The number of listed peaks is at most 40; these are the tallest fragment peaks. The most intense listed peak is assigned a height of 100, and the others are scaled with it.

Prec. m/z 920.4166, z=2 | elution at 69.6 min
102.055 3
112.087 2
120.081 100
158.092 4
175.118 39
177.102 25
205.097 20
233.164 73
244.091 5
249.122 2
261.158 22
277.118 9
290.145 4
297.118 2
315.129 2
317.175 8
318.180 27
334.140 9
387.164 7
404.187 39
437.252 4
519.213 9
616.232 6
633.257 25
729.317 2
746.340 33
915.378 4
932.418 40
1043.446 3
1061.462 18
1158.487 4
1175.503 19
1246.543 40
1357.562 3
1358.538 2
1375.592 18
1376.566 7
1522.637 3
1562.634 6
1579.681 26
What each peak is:
175.118 → y1 +R
290.145 → y2 +D
404.187 → y3 +N
519.213 → y4 +D
633.257 → y5 +N
746.340 → y6 +L
932.418 → y7 +W
1061.462 → y8 +E
1175.503 → y9 +N
1246.543 → y10 +A
1375.592 → y11 +E
1522.637 → y12 +F
1579.681 → y13 +G
261.158 → b2 +FI
318.180 → b3 +G
158.092 → y1-NH3
387.164 → y3-NH3
616.232 → y5-NH3
729.317 → y6-NH3
1043.446 → y8-H2O
1158.487 → y9-NH3
1357.562 → y11-H2O
1562.634 → y13-NH3
233.164 → a2
177.102 → int(GF-CO)
205.097 → int(GF)
244.091 → int(NE)
249.122 → int(FE-CO)
277.118 → int(FE)
297.118 → int(EAN-H2O)
315.129 → int(EAN)
334.140 → int(GFE)
102.055 → Imm-E
112.087 → Imm-R-NH3
120.081 → Imm-F
Call: FIGFEANEWLNDNDR
Conf.: 99%
Modifications: none
Monoisotopic mass: 1838.8224 Da
Precursor error: -2.0 ppm
Backbone bonds with an ion: 13 of 14
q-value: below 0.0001
Protein match: Glutaconate CoA-transferase subunit B (HMPREF9195_01432, A0AA87TER8)
Protein positions: 87-101
Residues the ladder does not order: F1-I2

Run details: Sample details: material: cell pellet. Digestion of the proteins employed trypsin. Measured on Q Exactive.